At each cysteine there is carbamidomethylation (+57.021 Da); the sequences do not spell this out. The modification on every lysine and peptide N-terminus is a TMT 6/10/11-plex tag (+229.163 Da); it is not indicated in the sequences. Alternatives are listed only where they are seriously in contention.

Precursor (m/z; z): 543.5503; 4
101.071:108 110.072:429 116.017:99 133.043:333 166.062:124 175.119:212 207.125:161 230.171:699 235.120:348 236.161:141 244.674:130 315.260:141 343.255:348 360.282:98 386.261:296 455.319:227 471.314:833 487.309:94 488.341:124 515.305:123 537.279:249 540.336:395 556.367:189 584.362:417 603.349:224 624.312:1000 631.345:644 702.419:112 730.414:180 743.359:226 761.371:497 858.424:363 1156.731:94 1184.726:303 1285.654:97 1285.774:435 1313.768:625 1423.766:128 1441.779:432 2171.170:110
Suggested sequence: IQCVPKEPHSFQSR
Estimated confidence: almost certain, 99%
Modified residues: only the fixed ones
Formula: C90[13C]8H157N25[15N]2O26S
Explained intensity: 84%
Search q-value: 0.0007
Protein's organism: Homo sapiens
Measured neutral mass: 2170.172 Da
Fragment annotation: 624.31 y5 | 471.31 b2 | 230.17 intact tag | 631.35 b3 | 1313.77 b7 | 761.37 y6 | 1285.77 a7 | 1441.78 y10 | 110.07 immonium H | 584.36 int PKE | 858.42 y7 | 235.12 int PH | 343.26 b1 | 133.04 immonium C(cam) | 1184.73 b6 | 537.28 y4 | 455.32 int PK | 743.36 y6-H2O | 603.35 a3 | 175.12 y1 | 730.41 b4 | 207.13 int PH-CO | 315.26 a1 | 1423.77 y10-H2O | 702.42 a4 | 101.07 immonium Q | 487.31 int KE | 1156.73 a6

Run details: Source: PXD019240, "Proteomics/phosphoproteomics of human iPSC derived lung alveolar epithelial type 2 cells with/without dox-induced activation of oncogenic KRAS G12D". Sample from Homo sapiens. The digestion used trypsin. Acquisition was done on Q Exactive HF-X. Note that fragments of known charge are reported as if singly charged.